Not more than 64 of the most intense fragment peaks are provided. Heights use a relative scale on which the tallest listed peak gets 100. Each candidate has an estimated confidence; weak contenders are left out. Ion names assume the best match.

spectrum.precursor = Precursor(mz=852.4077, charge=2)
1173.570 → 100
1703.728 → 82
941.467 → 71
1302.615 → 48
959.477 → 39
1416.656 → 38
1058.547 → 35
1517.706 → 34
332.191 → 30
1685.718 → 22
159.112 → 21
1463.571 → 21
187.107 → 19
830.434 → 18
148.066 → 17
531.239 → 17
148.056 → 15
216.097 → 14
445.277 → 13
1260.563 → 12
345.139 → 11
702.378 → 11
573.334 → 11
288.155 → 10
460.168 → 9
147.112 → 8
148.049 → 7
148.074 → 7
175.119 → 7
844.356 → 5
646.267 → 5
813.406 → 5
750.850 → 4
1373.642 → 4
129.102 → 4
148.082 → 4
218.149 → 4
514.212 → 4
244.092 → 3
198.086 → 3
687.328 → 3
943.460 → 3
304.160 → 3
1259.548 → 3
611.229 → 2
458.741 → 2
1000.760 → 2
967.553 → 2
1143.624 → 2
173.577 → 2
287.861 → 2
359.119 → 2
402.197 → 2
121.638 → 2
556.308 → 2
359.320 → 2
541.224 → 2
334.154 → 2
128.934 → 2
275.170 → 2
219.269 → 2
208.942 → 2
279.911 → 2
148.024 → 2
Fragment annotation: y11 1173.57 | y9-H2O 941.47 | y12 1302.62 | y9 959.48 | y13 1416.66 | y10 1058.55 | y14 1517.71 | y4 332.19 | a2 159.11 | b2 187.11 | y8 830.43 | b5 531.24 | int(TN) 216.10 | y5 445.28 | int(TNE) 345.14 | y7 702.38 | y6 573.33 | b3 288.16 | int(TNED) 460.17 | y1 147.11 | b6 646.27 | y8-NH3 813.41 | y14-NH3(2+) 750.85 | y1-H2O 129.10 | y2 218.15 | b5-NH3 514.21 | int(NE) 244.09 | int(TN-H2O) 198.09 | int(NED) 359.12 | b4 402.20 | y6-NH3 556.31 | y3 275.17
Likeliest peptide: SVTNEDVT[+27.9949]QEQLGGAK, fairly high, 90%
Modified residues: formylation on T8
Formula: C69H114N20O30
Calculated monoisotopic mass: 1702.8010 Da
Bond coverage: 14 of 15
Protein match: Propionyl-CoA carboxylase beta chain, mitochondrial (Pccb, Q99MN9)
Location: 235-250
Taxon: Mus musculus
Measured neutral mass: 1702.801 Da

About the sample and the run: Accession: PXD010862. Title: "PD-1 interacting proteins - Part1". The sample is from Mus musculus. Recorded for this sample: material: CD4+ effector T cells; extract: Strep-Tactin affinity purification of PD-1 complexes. The protein sample was treated with trypsin for digestion. Instrument | Orbitrap Fusion Lumos. Multiply charged fragments may be listed at their singly charged m/z, since the data were charge-deconvoluted.